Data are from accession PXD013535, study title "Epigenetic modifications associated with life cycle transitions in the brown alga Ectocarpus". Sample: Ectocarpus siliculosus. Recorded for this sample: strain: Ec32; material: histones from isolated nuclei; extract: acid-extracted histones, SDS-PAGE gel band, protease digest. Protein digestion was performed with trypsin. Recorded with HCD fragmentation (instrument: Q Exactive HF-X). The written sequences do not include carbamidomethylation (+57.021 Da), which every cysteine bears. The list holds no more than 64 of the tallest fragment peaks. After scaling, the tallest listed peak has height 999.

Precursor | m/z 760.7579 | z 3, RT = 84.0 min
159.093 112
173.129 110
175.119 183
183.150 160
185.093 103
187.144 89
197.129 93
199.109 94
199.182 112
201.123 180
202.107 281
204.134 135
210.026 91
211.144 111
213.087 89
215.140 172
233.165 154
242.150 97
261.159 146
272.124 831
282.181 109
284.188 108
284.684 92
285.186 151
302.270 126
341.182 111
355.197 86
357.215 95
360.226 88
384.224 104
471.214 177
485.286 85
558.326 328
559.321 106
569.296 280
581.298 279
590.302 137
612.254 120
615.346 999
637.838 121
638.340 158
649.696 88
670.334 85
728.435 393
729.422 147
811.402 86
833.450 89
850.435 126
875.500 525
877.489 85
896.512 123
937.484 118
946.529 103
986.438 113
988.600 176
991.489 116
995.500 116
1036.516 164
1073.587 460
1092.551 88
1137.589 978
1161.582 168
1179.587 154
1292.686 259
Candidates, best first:
- AGLNDPDKPIASLIFLGPTGVGK	0.99
Calculated monoisotopic mass: 2279.2525 Da
Precursor mass error: -0.3 ppm
Measured neutral mass: 2279.252 Da
Identified fragments: 204.134 -> y2 +GK, 360.226 -> y4 +GV, 558.326 -> y6 +PT, 615.346 -> y7 +G, 728.435 -> y8 +L, 875.500 -> y9 +F, 988.600 -> y10 +I, 242.150 -> b3 +AGL, 471.214 -> b5 +ND, 811.402 -> b8 +PDK, 1092.551 -> b11 +PIA, 1179.587 -> b12 +S, 590.302 -> b12^2+, 1292.686 -> b13 +L, 833.450 -> b16^2+ +IFL, 896.512 -> y18-18^2+, 1161.582 -> b12-18, 581.298 -> b12-18^2+, 637.838 -> b13-18^2+, 638.340 -> b13-17^2+, 282.181 -> internal-PIA, 341.182 -> internal-PDK, 355.197 -> internal-PTGV